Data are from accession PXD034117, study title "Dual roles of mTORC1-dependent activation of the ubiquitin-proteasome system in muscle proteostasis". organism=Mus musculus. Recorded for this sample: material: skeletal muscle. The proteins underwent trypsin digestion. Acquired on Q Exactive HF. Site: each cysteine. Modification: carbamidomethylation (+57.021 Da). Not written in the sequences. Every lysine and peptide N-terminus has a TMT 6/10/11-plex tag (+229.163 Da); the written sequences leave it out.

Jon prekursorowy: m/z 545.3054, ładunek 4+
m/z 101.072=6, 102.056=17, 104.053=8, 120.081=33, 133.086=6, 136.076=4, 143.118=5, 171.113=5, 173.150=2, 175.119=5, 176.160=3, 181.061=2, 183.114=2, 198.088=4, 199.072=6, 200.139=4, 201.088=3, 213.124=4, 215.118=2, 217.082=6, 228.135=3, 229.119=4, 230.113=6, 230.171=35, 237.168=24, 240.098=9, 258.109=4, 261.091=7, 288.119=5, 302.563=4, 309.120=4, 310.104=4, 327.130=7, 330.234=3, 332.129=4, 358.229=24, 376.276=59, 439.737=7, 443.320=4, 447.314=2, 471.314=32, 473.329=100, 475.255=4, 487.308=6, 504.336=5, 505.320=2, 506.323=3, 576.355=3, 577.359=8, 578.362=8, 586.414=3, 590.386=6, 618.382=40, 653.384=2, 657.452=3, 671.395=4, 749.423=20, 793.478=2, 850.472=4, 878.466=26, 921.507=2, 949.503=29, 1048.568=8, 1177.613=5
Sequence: QLFMEAVEQSEALPK (prob. 99%)
Mods: only the fixed ones | Elemental formula: C92[13C]8H162N20[15N]2O29S | Calculated mass: 2177.1808 Da | Explained intensity: 83% | Cleavages seen: 12 of 14 | Protein: Transport and Golgi organization 2 homolog (Tango2, P54797) | Protein's organism: Mus musculus | Precursor neutral mass: 2177.192 Da | Residues the ladder does not order: Q9-E11
Peak labels: 101.072: immonium Q, 102.056: immonium E, 104.053: immonium M, 120.081: immonium F, 143.118: internal AV-CO, 171.113: internal AV, 199.072: internal SE-H2O, 201.088: internal EA, 217.082: internal SE, 229.119: internal VE, 230.113: internal EQ-CO, 230.171: whole tag, 237.168: y2++, 240.098: internal EQ-H2O, 258.109: internal EQ, 261.091: internal ME, 288.119: internal SEA, 330.234: a1, 332.129: internal MEA, 358.229: b1, 376.276: y1, 443.320: a2, 471.314: b2, 473.329: y2, 586.414: y3, 590.386: a3, 618.382: b3, 657.452: y4, 749.423: b4, 850.472: a5, 878.466: b5, 921.507: a6, 949.503: b6, 1048.568: b7, 1177.613: b8